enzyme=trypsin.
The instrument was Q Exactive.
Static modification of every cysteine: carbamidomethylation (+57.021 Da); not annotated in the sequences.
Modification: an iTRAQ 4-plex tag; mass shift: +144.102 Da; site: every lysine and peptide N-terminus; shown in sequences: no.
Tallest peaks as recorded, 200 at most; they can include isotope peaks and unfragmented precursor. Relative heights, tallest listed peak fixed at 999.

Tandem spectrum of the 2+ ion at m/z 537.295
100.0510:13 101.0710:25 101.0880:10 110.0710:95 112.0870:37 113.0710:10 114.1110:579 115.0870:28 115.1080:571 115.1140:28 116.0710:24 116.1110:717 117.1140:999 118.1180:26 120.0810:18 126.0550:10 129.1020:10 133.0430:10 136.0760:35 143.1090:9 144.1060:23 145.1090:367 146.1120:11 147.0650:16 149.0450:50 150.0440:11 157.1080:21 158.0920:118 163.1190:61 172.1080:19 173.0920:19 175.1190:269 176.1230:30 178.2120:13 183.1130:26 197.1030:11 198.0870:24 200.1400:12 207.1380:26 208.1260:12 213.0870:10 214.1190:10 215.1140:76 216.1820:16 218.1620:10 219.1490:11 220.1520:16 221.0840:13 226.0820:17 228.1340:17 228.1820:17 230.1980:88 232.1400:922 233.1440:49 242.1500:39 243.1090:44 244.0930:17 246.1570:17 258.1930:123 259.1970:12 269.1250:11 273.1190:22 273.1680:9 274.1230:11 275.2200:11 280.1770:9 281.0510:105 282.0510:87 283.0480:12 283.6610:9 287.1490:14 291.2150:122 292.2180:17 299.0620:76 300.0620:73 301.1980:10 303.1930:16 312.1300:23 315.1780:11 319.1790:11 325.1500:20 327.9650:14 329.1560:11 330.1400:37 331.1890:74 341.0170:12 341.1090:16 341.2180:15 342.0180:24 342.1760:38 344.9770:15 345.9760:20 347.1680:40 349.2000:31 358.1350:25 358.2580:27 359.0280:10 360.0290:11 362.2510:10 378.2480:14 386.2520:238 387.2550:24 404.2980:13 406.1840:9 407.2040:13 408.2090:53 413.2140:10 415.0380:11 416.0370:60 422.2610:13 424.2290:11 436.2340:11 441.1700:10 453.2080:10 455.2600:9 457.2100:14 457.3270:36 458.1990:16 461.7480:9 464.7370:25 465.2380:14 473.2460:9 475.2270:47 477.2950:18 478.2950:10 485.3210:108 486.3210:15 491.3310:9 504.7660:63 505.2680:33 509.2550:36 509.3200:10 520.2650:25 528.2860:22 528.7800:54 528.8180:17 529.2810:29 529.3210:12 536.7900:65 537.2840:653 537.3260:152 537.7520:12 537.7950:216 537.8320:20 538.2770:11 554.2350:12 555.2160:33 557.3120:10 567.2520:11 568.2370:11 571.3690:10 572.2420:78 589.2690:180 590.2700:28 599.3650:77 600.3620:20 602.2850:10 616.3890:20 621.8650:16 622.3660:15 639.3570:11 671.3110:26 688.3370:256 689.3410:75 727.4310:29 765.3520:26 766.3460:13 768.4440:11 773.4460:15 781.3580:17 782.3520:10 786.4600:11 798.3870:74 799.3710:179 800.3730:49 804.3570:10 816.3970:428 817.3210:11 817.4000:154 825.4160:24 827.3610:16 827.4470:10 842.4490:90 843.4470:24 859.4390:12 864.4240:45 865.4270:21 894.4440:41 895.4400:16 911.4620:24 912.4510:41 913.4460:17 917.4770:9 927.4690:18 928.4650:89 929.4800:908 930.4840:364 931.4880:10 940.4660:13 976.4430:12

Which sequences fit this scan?
LQVNQDGR
Match probability: 0.99

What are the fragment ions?
101.07  immonium Q
112.09  immonium R-17
114.11  tag reporter
115.11  tag reporter
115.11  tag reporter
116.11  tag reporter
117.11  tag reporter
118.12  tag reporter iso1
145.11  whole tag
146.11  whole tag iso1
157.11  y1-18
158.09  y1-17
175.12  y1
176.12  y1 iso1
200.14  QV-28 internal
214.12  VN internal
215.11  y2-17
228.13  QV internal
230.20  a1
232.14  y2
233.14  y2 iso1
243.11  NQ internal
244.09  QD internal
258.19  b1
259.20  b1 iso1
329.16  y3-18
330.14  y3-17
342.18  QVN internal
347.17  y3
358.14  NQD internal
358.26  a2
386.25  b2
387.26  b2 iso1
457.33  a3
458.20  y4-17
475.23  y4
485.32  b3
486.32  b3 iso1
528.29  prec-18^2
528.78  prec-17^2
529.28  prec-17^2 iso1
571.37  a4
572.24  y5-17
589.27  y5
590.27  y5 iso1
599.37  b4
671.31  y6-17
688.34  y6
689.34  y6 iso1
798.39  y7-18
799.37  y7-17
800.37  y7-17 iso1
816.40  y7
817.40  y7 iso1
825.42  b6-17
842.45  b6
843.45  b6 iso1

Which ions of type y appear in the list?
y1, y2, y3, y4, y5, y6 and y7.

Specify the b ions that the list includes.
b1, b2, b3, b4 and b6.

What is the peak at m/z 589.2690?
The peak at m/z 589.2690 comes from y5, that is, the last 5 residues (NQDGR), charge 1+.

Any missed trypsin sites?
No missed sites.